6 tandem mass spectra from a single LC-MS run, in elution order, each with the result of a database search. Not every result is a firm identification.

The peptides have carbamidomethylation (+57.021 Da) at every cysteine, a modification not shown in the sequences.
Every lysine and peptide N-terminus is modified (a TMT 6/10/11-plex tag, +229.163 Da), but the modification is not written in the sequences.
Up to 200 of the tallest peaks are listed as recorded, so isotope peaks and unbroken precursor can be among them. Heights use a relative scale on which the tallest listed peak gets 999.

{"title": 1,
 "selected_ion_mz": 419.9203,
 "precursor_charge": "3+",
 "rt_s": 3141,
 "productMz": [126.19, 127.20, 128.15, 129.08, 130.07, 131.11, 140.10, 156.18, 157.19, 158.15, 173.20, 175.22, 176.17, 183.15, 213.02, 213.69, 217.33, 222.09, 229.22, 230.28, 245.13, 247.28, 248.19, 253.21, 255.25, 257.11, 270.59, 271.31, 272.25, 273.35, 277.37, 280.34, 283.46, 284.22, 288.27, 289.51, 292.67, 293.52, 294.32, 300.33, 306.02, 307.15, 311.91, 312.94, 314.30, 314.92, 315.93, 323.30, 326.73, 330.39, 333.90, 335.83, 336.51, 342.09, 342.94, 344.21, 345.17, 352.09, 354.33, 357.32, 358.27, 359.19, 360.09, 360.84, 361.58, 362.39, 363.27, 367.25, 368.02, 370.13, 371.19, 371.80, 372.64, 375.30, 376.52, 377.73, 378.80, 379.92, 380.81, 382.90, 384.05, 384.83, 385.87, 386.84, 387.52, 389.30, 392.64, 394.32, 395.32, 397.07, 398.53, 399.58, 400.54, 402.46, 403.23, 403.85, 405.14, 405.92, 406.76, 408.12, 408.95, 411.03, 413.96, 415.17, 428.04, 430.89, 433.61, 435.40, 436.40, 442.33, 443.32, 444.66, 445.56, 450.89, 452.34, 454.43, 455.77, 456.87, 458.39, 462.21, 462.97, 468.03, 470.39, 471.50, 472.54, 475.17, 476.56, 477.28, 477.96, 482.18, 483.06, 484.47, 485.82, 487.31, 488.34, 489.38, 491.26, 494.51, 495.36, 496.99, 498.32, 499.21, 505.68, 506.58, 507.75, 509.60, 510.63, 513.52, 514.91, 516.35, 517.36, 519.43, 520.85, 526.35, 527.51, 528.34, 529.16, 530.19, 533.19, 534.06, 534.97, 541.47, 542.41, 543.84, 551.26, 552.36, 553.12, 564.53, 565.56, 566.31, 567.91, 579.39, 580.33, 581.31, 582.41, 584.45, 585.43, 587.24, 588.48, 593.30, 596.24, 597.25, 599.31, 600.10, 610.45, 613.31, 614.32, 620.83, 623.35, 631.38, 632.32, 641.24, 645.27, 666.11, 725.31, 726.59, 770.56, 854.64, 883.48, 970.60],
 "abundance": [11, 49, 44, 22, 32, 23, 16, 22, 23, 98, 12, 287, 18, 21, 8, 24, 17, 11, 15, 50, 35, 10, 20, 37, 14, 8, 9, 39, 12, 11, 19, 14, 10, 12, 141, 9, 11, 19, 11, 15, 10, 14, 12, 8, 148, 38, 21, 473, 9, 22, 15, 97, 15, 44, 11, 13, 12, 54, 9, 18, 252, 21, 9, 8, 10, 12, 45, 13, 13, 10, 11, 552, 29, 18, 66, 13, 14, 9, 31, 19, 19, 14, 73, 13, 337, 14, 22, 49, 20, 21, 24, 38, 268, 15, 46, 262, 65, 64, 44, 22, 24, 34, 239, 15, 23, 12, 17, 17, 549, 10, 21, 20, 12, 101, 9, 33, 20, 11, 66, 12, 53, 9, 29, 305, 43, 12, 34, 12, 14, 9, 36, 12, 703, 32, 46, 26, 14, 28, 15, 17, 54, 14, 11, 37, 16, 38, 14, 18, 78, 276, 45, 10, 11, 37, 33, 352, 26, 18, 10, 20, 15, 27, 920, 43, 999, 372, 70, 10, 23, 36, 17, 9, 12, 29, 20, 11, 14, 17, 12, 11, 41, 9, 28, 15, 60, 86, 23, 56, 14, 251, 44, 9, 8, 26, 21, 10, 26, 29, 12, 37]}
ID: QIRDEVLR
Probability: 90%
Molecular formula: C51[13C]4H97N16[15N]O16
Peak annotations: 158.15 -> y1-NH3, 175.22 -> y1, 288.27 -> y2, 314.30 -> b3^2, 358.27 -> b1, 359.19 -> b1 isotope, 371.80 -> b4^2, 387.52 -> y3, 394.32 -> y6^2, 413.96 -> prec-H2O^3, 436.40 -> b5^2, 450.89 -> y7^2, 471.50 -> b2, 472.54 -> b2 isotope, 485.82 -> b6^2, 516.35 -> y4, 517.36 -> y4 isotope, 542.41 -> b7^2, 631.38 -> y5, 632.32 -> y5 isotope, 970.60 -> b6

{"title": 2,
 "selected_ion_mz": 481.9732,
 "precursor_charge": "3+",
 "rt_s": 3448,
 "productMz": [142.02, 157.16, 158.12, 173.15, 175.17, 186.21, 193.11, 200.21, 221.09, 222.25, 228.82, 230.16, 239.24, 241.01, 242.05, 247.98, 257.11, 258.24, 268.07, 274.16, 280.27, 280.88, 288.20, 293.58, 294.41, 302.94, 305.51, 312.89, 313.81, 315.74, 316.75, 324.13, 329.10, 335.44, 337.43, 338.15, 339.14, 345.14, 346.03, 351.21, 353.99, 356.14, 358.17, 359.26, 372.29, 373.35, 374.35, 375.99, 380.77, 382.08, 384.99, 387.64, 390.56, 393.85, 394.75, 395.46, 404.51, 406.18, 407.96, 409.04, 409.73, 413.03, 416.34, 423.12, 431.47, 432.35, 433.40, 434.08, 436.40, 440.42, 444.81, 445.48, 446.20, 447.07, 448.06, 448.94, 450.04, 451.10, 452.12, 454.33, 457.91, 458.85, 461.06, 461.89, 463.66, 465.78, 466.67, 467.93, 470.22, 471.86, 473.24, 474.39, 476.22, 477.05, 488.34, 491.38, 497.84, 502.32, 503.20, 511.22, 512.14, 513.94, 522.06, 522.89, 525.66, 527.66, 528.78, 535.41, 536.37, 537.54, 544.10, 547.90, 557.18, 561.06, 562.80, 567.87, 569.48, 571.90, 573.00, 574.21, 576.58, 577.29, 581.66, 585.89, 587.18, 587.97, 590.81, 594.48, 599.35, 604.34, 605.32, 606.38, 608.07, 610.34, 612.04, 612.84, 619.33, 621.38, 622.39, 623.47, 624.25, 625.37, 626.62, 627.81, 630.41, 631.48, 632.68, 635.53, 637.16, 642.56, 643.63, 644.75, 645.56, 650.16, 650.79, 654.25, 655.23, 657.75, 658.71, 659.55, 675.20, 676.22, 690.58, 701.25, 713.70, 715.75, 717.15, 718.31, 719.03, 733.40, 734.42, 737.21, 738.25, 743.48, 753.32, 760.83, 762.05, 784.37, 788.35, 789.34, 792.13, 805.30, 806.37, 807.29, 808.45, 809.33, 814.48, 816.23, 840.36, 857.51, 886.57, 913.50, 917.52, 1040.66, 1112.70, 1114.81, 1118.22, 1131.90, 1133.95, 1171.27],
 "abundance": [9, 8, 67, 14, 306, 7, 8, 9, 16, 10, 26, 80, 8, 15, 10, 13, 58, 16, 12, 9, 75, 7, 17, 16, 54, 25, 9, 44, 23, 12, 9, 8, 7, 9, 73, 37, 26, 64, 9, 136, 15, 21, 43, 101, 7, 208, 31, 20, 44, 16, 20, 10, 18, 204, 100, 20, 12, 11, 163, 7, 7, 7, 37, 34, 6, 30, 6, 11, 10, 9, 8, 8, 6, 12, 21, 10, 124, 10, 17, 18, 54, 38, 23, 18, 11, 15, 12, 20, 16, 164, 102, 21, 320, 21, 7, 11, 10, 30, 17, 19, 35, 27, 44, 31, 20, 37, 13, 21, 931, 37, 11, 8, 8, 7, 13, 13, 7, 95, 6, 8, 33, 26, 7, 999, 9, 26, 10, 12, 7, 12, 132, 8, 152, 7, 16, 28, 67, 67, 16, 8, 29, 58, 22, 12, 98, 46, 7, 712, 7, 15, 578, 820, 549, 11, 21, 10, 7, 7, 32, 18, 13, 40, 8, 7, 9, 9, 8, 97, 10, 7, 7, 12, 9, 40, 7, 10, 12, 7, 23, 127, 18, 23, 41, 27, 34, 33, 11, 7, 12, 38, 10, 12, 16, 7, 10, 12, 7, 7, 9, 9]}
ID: KNIQEVVR
Probability: 98%
Molecular formula: C58[13C]8H116N16[15N]2O17
Peak annotations: 175.17 -> y1, 351.21 -> b2^2, 373.35 -> y3, 374.35 -> y3 isotope, 407.96 -> b3^2, 471.86 -> b4^2, 476.22 -> prec-H2O^3, 502.32 -> y4, 536.37 -> b5^2, 585.89 -> b6^2, 630.41 -> y5, 631.48 -> y5 isotope, 635.53 -> b7^2, 743.48 -> y6, 857.51 -> y7

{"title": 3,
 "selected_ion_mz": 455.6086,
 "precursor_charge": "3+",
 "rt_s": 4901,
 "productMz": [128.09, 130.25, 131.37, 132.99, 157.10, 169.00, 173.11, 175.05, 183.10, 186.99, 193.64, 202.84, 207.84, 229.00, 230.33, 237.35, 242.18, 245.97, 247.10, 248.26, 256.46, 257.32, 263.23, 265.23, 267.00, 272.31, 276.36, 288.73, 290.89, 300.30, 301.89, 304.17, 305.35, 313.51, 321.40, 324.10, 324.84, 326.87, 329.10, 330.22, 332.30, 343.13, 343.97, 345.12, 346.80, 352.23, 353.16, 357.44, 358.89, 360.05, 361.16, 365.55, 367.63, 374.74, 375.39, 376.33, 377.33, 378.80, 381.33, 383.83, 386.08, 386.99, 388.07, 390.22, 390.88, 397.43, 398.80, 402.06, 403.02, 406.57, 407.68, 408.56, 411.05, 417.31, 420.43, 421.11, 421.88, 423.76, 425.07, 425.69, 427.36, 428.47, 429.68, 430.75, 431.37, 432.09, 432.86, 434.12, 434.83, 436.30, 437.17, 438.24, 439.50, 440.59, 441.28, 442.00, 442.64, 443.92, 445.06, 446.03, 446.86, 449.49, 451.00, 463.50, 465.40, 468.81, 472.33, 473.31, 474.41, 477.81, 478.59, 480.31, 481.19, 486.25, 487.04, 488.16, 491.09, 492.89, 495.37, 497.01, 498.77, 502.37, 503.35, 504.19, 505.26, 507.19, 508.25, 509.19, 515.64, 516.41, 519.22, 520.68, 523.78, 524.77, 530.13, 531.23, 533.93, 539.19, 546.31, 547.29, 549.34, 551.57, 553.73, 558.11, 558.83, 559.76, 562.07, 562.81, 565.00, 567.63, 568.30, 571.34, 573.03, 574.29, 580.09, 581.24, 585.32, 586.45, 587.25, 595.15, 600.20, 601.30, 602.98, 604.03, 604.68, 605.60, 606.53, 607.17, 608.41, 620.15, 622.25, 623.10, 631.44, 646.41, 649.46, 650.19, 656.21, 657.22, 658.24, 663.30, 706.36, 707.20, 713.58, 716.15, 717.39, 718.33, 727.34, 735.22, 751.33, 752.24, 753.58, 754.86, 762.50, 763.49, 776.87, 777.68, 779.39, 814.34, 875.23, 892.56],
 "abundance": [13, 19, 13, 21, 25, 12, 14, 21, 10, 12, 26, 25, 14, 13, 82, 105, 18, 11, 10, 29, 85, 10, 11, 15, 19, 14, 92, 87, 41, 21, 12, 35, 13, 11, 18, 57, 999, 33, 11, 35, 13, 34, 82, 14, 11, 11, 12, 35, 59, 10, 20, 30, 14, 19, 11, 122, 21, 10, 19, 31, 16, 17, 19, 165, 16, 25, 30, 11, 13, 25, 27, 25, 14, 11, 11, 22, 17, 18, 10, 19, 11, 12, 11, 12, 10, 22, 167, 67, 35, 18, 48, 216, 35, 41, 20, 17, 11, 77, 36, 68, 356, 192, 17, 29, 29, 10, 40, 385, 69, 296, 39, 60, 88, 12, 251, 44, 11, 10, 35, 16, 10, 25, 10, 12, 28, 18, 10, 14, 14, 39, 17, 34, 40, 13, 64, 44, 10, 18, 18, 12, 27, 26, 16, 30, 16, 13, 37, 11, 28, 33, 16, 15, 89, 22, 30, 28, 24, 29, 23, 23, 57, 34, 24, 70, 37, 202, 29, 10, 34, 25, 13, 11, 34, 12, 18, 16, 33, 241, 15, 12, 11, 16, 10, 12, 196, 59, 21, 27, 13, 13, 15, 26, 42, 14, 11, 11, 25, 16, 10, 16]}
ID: RFDMLPK
Probability: 60%
Peak annotations: 237.35 -> y2^2, 324.84 -> b3^2, 376.33 -> y1, 377.33 -> y1 isotope, 390.22 -> b4^2, 438.24 -> b5-NH3^2 or b5-H2O^2, 446.86 -> b5^2, 473.31 -> y2, 474.41 -> y2 isotope, 586.45 -> y3, 717.39 -> y4, 718.33 -> y4 isotope, 779.39 -> b4

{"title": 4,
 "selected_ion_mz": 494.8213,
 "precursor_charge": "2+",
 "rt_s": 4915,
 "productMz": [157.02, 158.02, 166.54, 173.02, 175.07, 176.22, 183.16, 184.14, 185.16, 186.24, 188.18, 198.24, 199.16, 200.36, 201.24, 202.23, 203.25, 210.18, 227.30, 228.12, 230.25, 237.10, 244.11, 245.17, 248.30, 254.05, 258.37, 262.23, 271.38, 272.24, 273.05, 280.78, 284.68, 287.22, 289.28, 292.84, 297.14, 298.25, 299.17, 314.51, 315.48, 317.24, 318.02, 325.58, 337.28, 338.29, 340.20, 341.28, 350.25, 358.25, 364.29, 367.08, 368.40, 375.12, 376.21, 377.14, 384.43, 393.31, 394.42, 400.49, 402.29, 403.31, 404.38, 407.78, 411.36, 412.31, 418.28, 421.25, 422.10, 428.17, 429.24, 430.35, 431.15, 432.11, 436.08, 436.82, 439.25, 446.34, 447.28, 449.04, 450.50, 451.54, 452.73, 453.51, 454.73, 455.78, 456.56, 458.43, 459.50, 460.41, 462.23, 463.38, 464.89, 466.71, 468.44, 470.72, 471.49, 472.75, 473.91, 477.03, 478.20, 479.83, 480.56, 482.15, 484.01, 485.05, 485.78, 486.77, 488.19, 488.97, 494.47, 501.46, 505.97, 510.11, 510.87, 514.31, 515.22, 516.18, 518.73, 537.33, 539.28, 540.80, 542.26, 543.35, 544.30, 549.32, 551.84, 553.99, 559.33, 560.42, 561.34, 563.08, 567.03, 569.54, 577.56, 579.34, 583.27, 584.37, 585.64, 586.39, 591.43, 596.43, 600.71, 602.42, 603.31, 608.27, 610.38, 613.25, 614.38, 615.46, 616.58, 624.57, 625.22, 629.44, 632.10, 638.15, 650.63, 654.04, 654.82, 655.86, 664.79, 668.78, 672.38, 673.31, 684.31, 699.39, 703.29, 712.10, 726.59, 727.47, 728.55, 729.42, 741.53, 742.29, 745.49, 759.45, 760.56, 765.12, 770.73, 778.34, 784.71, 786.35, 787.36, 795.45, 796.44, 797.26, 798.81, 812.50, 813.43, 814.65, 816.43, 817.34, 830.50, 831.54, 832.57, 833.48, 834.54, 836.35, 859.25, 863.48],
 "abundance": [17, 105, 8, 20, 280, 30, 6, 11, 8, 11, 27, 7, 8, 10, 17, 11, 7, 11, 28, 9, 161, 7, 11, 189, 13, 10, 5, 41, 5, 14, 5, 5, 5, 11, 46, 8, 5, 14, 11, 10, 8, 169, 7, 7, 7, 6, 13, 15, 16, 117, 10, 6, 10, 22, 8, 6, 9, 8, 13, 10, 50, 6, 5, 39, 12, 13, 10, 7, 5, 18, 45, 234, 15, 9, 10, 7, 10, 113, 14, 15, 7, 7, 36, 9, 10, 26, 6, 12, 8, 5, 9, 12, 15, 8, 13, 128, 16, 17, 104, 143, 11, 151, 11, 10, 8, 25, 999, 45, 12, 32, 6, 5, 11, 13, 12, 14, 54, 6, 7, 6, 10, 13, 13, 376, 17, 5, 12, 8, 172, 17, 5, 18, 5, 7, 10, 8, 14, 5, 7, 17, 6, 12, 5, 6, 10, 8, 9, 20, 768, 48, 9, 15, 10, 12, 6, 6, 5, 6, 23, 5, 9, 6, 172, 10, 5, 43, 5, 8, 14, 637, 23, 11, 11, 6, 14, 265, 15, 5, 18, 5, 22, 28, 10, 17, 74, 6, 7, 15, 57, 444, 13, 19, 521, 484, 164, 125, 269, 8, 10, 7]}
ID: SLIALSR
Probability: 95%
Molecular formula: C41[13C]4H82N11[15N]O12
Peak annotations: 158.02 -> y1-NH3, 175.07 -> y1, 245.17 -> y2-NH3, 262.23 -> y2, 289.28 -> a1, 317.24 -> b1, 358.25 -> y3-NH3, 375.12 -> y3, 376.21 -> y3 isotope, 402.29 -> a2, 429.24 -> y4-NH3, 430.35 -> b2, 431.15 -> b2 isotope, 446.34 -> y4, 447.28 -> y4 isotope, 485.78 -> prec-H2O^2, 543.35 -> b3, 544.30 -> b3 isotope, 559.33 -> y5, 560.42 -> y5 isotope, 614.38 -> b4, 615.46 -> b4 isotope, 672.38 -> y6, 673.31 -> y6 isotope, 727.47 -> b5, 728.55 -> b5 isotope, 796.44 -> b6-H2O, 797.26 -> b6-H2O isotope, 814.65 -> b6

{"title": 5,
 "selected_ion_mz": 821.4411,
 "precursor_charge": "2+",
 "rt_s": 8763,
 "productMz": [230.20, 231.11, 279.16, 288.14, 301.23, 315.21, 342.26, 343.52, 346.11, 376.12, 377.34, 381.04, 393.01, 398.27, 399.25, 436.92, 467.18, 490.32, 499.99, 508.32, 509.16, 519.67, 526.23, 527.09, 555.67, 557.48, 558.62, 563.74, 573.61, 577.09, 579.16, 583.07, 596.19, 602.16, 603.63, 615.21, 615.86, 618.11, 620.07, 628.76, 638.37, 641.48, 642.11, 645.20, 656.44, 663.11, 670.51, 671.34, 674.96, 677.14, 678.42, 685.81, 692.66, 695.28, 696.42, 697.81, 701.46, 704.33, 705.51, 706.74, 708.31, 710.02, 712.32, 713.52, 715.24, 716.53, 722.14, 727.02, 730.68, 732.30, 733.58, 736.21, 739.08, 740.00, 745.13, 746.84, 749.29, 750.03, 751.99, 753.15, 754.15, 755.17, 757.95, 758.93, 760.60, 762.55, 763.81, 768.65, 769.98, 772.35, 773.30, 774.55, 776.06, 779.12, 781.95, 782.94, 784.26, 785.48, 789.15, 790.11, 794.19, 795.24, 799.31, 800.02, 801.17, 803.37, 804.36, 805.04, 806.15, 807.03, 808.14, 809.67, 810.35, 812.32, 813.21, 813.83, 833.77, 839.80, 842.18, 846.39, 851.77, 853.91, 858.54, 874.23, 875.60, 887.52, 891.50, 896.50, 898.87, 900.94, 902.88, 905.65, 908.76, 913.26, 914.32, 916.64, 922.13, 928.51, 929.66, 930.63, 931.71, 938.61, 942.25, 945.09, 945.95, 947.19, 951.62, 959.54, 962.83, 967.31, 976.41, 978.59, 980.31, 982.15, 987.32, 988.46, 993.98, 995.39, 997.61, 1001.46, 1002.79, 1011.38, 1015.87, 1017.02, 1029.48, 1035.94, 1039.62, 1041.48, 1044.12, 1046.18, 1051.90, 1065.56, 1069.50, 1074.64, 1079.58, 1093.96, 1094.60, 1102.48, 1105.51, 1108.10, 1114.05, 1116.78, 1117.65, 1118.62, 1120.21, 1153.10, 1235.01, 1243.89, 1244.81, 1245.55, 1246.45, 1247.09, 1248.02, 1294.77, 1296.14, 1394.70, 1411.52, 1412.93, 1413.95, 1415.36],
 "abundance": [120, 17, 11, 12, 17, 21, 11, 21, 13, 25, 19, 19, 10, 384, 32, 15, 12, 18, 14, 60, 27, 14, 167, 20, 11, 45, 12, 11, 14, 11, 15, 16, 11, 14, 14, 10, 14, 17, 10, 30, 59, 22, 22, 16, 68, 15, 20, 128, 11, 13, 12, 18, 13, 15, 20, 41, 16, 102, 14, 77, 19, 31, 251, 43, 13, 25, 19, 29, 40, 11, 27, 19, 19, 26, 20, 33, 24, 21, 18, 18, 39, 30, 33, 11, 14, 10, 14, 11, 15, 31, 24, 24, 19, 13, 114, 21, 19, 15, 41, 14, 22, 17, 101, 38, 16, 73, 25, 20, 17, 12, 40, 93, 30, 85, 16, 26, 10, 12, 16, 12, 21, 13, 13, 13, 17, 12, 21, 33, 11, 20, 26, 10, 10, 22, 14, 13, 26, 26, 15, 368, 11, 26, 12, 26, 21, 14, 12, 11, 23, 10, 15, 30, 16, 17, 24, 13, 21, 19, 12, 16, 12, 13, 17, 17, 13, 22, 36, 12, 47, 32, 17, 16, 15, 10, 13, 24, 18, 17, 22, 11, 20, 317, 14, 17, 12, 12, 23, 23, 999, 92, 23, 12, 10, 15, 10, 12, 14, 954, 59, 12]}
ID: ELMTLLGEQPAPN
Probability: 95%
Molecular formula: C69[13C]4H121N16[15N]O23S
Peak annotations: 230.20 -> y2, 398.27 -> y4, 399.25 -> y4 isotope, 508.32 -> y5-H2O, 509.16 -> y5-H2O isotope, 526.23 -> y5, 527.09 -> y5 isotope, 638.37 -> y6-NH3, 704.33 -> b4, 705.51 -> b4 isotope, 712.32 -> y7, 713.52 -> y7 isotope, 799.31 -> b5-H2O, 812.32 -> prec-H2O^2, 930.63 -> b6, 931.71 -> b6 isotope, 938.61 -> y9, 1039.62 -> y10, 1116.78 -> b8, 1117.65 -> b8 isotope, 1244.81 -> b9, 1412.93 -> b11, 1413.95 -> b11 isotope

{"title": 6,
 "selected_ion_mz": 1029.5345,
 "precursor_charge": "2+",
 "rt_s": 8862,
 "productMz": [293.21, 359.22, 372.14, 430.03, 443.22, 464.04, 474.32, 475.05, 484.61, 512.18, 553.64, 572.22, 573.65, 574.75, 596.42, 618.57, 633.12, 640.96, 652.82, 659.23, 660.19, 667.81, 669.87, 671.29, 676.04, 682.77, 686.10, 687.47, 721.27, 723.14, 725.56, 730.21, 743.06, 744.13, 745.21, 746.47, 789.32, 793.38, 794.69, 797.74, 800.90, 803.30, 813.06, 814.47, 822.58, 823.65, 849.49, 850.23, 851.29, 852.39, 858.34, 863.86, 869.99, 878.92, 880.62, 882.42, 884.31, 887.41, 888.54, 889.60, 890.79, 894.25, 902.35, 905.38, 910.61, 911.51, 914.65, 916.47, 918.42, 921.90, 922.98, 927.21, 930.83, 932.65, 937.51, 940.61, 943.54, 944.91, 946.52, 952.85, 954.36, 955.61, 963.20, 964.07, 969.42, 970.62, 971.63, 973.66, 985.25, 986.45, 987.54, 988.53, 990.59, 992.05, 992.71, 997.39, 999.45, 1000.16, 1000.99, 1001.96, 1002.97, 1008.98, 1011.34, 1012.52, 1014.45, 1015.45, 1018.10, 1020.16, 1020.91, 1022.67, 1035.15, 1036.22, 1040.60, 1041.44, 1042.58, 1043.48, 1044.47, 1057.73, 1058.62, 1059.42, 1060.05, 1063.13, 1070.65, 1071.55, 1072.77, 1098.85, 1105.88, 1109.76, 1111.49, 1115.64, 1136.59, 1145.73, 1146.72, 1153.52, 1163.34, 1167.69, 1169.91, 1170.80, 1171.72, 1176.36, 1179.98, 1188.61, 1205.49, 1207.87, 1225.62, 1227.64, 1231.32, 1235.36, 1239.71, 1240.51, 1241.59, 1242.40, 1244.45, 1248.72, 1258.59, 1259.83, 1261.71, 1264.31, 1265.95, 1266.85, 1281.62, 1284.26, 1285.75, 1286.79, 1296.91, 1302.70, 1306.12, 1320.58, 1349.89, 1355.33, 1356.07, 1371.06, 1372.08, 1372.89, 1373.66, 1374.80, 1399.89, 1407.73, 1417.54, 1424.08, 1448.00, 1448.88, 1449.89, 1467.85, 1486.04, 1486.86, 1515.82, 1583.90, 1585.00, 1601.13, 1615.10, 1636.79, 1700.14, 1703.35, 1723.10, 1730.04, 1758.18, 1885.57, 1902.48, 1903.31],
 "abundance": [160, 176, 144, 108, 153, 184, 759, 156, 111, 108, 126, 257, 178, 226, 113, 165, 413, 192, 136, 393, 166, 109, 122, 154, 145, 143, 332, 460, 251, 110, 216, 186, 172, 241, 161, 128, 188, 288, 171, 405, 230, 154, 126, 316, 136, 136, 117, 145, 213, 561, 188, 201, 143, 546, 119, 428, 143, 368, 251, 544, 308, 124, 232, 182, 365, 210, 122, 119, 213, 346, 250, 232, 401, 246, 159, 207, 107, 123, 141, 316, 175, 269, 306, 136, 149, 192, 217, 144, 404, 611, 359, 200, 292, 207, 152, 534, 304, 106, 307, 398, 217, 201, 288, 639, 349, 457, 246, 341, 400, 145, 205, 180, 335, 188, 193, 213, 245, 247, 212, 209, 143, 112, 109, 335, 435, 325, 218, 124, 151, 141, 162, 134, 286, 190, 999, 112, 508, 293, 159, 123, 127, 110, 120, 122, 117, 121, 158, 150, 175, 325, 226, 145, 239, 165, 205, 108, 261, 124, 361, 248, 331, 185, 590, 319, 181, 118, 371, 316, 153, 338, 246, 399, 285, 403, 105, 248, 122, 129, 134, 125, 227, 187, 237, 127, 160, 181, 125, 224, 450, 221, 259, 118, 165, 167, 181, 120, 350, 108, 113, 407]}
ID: unidentified

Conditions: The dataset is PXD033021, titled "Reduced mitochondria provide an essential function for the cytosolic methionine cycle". This one is from Paratrimastix pyriformis. Experimental condition: material: cells; tmt channels: differential centrifugation subcellular fractions (LOPIT). The protease used was trypsin. MS instrument: Orbitrap Fusion | fragmentation: CID. MS2 resolution: low (0.5 m/z tolerance).